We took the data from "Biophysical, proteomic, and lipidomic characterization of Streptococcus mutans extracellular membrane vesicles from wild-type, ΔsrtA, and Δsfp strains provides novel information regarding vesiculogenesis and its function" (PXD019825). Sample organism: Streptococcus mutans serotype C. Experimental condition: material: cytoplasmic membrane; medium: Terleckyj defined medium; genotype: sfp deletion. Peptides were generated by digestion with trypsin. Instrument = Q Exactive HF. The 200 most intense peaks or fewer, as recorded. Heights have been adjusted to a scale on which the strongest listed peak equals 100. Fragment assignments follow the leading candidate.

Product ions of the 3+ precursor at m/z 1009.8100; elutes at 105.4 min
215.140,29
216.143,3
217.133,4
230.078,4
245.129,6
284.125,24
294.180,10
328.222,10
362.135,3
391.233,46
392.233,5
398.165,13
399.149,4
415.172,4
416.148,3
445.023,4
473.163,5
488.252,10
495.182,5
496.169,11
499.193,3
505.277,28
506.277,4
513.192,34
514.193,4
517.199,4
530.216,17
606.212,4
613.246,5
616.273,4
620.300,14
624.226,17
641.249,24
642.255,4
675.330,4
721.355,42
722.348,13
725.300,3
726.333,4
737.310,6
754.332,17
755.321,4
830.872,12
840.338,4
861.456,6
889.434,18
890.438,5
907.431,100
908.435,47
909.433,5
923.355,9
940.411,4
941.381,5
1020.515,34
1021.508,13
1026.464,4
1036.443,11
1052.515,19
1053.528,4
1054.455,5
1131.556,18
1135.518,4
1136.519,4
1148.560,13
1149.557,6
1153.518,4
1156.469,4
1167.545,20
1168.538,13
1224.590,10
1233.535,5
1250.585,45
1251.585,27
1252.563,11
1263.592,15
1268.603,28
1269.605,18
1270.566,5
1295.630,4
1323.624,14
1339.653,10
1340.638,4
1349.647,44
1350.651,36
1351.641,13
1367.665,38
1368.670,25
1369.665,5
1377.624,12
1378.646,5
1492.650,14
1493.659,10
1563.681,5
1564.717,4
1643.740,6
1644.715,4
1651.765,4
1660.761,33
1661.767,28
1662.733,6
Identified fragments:
y_2+ 294.180
y_3+ 391.233
y_4+ 505.277
y_5+ 620.300
y_6+ 721.355
y_7+ 907.431
y_8+ 1020.515
y_9+ 1148.560
y_10+ 1263.592
y_11+ 1377.624
y_12+ 1492.650
y_13+ 1563.681
y_14+ 1660.761
y_14++ 830.872
b_2+ 215.140
b_3+ 328.222
b_8+ 1052.515
b_9+ 1167.545
b_10+ 1268.603
b_11+ 1367.665
b_16++ 940.411
y_4-NH3+ 488.252
y_7-H2O+ 889.434
y_9-NH3+ 1131.556
y_14-NH3+ 1643.740
b_10-H2O+ 1250.585
b_11-H2O+ 1349.647
b_11-H2O++ 675.330
internal-PF-CO 217.133
internal-DN 230.078
internal-PF 245.129
internal-PAD 284.125
internal-PADN 398.165
internal-YNH 415.172
internal-DNDQ 473.163
internal-PADND 513.192
internal-HYDT 517.199
internal-PADNDQ 641.249
b_2+ isotope 216.143
y_3+ isotope 392.233
y_4+ isotope 506.277
internal-PADND isotope 514.193
internal-PADNDQ isotope 642.255
y_7-H2O+ isotope 890.438
y_7+ isotope 908.435
y_7+ 2nd isotope 909.433
y_9+ isotope 1149.557
b_10-H2O+ isotope 1251.585
b_10+ isotope 1269.605
b_11-H2O+ isotope 1350.651
b_11+ isotope 1368.670
b_11+ 2nd isotope 1369.665
y_12+ isotope 1493.659
y_14+ isotope 1661.767
Shortlist:
1. TIIFYNHYDTVPADNDQIWTDNPFK (99%)
Calculated monoisotopic mass: 3026.4087 Da
Mass error: -0.2 ppm
Backbone bonds with an ion: 18 of 24
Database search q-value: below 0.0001